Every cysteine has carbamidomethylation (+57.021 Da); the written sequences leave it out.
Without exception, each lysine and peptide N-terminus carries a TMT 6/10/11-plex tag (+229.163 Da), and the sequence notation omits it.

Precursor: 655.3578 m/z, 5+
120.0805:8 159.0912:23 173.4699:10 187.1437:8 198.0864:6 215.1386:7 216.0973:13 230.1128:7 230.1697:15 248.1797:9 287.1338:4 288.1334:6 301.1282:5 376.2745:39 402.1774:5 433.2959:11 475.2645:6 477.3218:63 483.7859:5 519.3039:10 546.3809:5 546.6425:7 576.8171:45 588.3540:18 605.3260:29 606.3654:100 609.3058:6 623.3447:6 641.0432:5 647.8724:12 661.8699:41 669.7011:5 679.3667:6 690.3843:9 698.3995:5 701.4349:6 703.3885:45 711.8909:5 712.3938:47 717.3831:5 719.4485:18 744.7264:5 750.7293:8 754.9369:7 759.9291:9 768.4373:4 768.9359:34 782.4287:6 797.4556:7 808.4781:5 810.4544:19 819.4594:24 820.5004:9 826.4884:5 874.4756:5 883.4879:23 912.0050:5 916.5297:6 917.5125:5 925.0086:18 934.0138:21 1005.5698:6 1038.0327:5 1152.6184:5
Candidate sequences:
1. YTDKAN(deam)GLTLTQTWNTANTLETK	very strong
Mods: deamidation on N6 | Formula: C136[13C]12H237N32[15N]3O47 | Calculated mass: 3271.7545 Da | Explained intensity: 82% | Protein's organism: Chaetomium thermophilum | Observed mass: 3271.753 Da
Annotation: 376.27 [y1+ +K], 477.32 [y2+ +T], 606.37 [y3+ +E], 719.45 [y4+ +L], 820.50 [y5+ +T], 1005.57 [y7+ +AN], 609.31 [b3+ +YTD], 483.79 [b4++ +K], 519.30 [b5++ +A], 1152.62 [b6+ +N(deam)], 576.82 [b6++], 605.33 [b7++ +G], 661.87 [b8++ +L], 712.39 [b9++ +T], 768.94 [b10++ +L], 819.46 [b11++ +T], 883.49 [b12++ +Q], 934.01 [b13++ +T], 588.35 [y3-H2O+], 701.43 [y4-H2O+], 916.53 [y6-H2O+], 917.51 [y6-NH3+], 703.39 [b9-H2O++], 759.93 [b10-H2O++], 810.45 [b11-H2O++], 874.48 [b12-H2O++], 925.01 [b13-H2O++], 187.14 [internal-LT-CO], 198.09 [internal-NT-H2O], 215.14 [internal-LT], 216.10 [internal-NT], 230.11 [internal-TQ], 287.13 [internal-NTA], 288.13 [internal-TW], 301.13 [internal-WN], 402.18 [internal-TWN], 159.09 [imm(W)], 230.17 [tag ion]

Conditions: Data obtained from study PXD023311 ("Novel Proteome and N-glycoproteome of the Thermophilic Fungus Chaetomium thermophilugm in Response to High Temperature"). Organism: Thermochaetoides thermophila. Sample details: strain: CGMCC 3.17990; material: mycelium; medium: CCM medium; time: 3 days growth; temperature: 30, 50 and 55 °C mixed in one TMT set; fraction: 7. Peptides were produced with trypsin as the protease. Spectra were acquired by HCD fragmentation; the instrument was Q Exactive Plus.